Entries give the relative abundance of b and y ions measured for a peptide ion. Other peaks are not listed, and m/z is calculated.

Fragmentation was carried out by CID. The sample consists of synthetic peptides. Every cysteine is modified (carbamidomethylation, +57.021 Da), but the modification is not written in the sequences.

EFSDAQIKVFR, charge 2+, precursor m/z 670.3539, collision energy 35
322.187	11	y2
395.750	1	y6++
421.256	18	y3
431.269	22	y7++
479.177	2	b4
488.782	5	y8++
532.298	25	y9++
549.351	25	y4
550.214	9	b5
605.833	17	y10++
662.435	100	y5
790.493	12	y6
791.357	8	b7
861.531	16	y7
976.557	6	y8
1018.520	5	b9
1063.589	12	y9
1165.589	3	b10

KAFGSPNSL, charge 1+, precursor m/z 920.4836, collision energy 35
333.177	1	y3
347.208	4	b3
404.229	7	b4
430.230	100	y4
491.261	99	b5
517.262	27	y5
574.283	15	y6
588.314	4	b6
702.357	34	b7
721.352	92	y7
789.389	55	b8
792.389	79	y8

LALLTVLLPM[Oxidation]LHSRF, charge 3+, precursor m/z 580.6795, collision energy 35
185.128	5	b2
298.213	13	b3
409.219	2	y3
411.297	10	b4
452.229	37	y7++
508.771	45	y8++
512.344	8	b5
546.278	3	y4
565.313	75	y9++
611.413	11	b6
614.847	29	y10++
665.371	100	y11++
666.410	29	b12++
721.913	45	y12++
724.497	10	b7
778.455	54	y13++
787.976	10	b14++
806.398	1	y6
813.974	7	y14++
837.581	4	b8
903.451	3	y7

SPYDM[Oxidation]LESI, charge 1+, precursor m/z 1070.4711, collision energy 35
348.177	3	y3
461.261	2	y4
463.182	11	b4
608.296	9	y5
610.218	17	b5
723.323	40	y6
852.344	100	b7
886.386	7	y7
939.376	47	b8
983.439	5	y8

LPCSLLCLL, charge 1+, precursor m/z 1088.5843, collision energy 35
371.175	2	b3
458.207	4	b4
571.291	11	b5
684.375	14	b6
718.417	1	y6
844.406	30	b7
878.447	2	y7
957.490	100	b8
975.500	75	y8

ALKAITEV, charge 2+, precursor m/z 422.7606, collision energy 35
185.128	20	b2
247.129	8	y2
299.700	2	b6++
313.223	10	b3
348.177	52	y3
364.221	41	b7++
384.261	5	b4
387.242	3	y7++
461.261	4	y4
497.345	64	b5
532.298	18	y5
598.392	22	b6
660.393	69	y6
727.435	100	b7

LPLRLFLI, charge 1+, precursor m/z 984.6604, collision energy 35
324.228	1	b3
480.329	18	b4
593.413	5	b5
661.440	14	y5
740.482	13	b6
774.524	8	y6
853.566	41	b7
871.576	100	y7

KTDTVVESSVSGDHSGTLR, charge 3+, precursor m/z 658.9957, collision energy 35
230.150	2	b2
288.203	3	y2
335.685	8	y6++
345.177	6	b3
387.206	3	b7++
389.251	2	y3
393.199	3	y7++
421.709	9	y8++
430.722	2	b8++
446.225	10	b4
465.225	19	y9++
474.238	23	b9++
514.760	7	y10++
523.772	2	b10++
533.304	20	y5
545.293	11	b5
558.276	7	y11++
567.288	11	b11++
595.799	2	b12++
601.792	26	y12++
644.361	20	b6
653.312	20	b13++
666.313	4	y13++
670.363	17	y6
715.847	27	y14++
721.842	6	b14++
765.381	19	y15++
773.404	10	b7
785.390	9	y7
793.868	3	b16++
815.905	28	y16++
842.411	57	y8
844.392	16	b17++
860.436	4	b8
873.419	44	y17++
900.934	41	b18++
923.943	100	y18++
929.444	55	y9
947.468	8	b9
1028.512	9	y10
1046.536	6	b10
1115.544	6	y11
1133.568	1	b11
1202.576	4	y12
1305.617	4	b13
1331.619	4	y13

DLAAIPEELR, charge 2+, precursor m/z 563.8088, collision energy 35
229.118	7	b2
300.155	13	b3
371.193	27	b4
417.246	2	y3
449.753	5	y8++
484.277	67	b5
506.295	2	y9++
546.288	9	y4
643.341	100	y5
756.425	24	y6
827.462	15	y7
839.415	1	b8
898.499	11	y8

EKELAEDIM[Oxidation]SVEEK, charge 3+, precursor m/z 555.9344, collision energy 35
258.145	6	b2
276.155	11	y2
286.158	1	b5++
296.153	5	y5++
350.679	5	b6++
369.671	27	y6++
387.187	10	b3
405.198	24	y3
408.193	5	b7++
426.213	37	y7++
464.735	30	b8++
483.726	37	y8++
500.271	7	b4
504.266	15	y4
538.252	79	b9++
548.247	20	y9++
571.309	7	b5
581.768	7	b10++
583.766	33	y10++
591.298	73	y5
631.303	10	b11++
640.308	2	y11++
695.824	22	b12++
700.351	11	b6
704.829	7	y12++
738.334	100	y6
760.345	15	b13++
768.877	2	y13++
815.378	28	b7
851.418	6	y7
928.462	9	b8
966.445	11	y8

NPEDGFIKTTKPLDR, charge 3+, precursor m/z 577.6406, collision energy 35
175.119	12	y1
212.103	6	b2
250.645	6	y4++
290.146	6	y2
314.692	3	y5++
341.146	6	b3
365.216	6	y6++
403.230	12	y3
415.740	25	y7++
451.224	3	b8++
456.173	19	b4
479.788	9	y8++
500.283	100	y4
501.748	66	b9++
513.194	19	b5
536.330	16	y9++
552.272	37	b10++
609.864	9	y10++
616.320	6	b11++
628.378	12	y5
638.375	97	y11++
660.262	6	b6
664.846	6	b12++
695.888	66	y12++
721.388	9	b13++
729.425	12	y6
760.409	78	y13++
773.346	12	b7
778.901	37	b14++
808.936	19	y14++
830.473	12	y7
901.441	3	b8

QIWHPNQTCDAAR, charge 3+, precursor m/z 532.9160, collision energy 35
175.119	2	y1
242.150	2	b2
246.156	2	y2
296.629	3	y5++
317.193	10	y3
347.153	4	y6++
388.696	2	b6++
411.182	4	y7++
432.220	22	y4
452.725	1	b7++
468.204	2	y8++
503.249	4	b8++
516.730	100	y9++
565.288	4	b4
585.259	6	y10++
592.251	25	y5
678.299	24	y11++
693.298	13	y6
734.841	1	y12++
821.357	4	y7
1032.453	2	y9